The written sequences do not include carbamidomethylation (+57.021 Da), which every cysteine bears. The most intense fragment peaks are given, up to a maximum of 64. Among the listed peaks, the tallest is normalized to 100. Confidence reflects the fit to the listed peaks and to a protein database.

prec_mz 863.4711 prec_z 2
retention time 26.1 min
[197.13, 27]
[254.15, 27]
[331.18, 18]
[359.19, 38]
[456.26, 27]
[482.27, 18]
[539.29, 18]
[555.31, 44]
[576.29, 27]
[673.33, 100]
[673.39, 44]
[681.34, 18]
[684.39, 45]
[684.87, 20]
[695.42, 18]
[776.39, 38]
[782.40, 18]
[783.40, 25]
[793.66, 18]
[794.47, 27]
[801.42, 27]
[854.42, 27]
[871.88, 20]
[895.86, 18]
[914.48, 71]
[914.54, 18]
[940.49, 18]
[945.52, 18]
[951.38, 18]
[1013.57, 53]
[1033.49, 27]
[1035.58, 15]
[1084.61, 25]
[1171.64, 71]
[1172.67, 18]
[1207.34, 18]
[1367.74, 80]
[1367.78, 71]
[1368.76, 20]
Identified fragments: y7 at 801.42; y8 at 914.48; y9 at 1013.57; y10 at 1084.61; y11 at 1171.64; y13 at 1367.74; y13^2+ at 684.39; b4 at 359.19; b6 at 555.31; y7-H2O at 783.40; b3-H2O at 254.15; b11-H2O at 1035.58; internal PV at 197.13
Match: LSASPVSAVLQPNESVK, 90%
PTMs: none | Elemental formula: C75H128N20O26 | Theoretical neutral mass: 1724.9309 Da | Backbone bonds with an ion: 6 of 16 | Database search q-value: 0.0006 | Precursor neutral mass: 1724.928 Da

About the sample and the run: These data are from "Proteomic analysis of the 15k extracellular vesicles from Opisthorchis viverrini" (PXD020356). This sample is of Opisthorchis viverrini origin. For digestion, trypsin was used. The instrument in this experiment was TripleTOF 6600.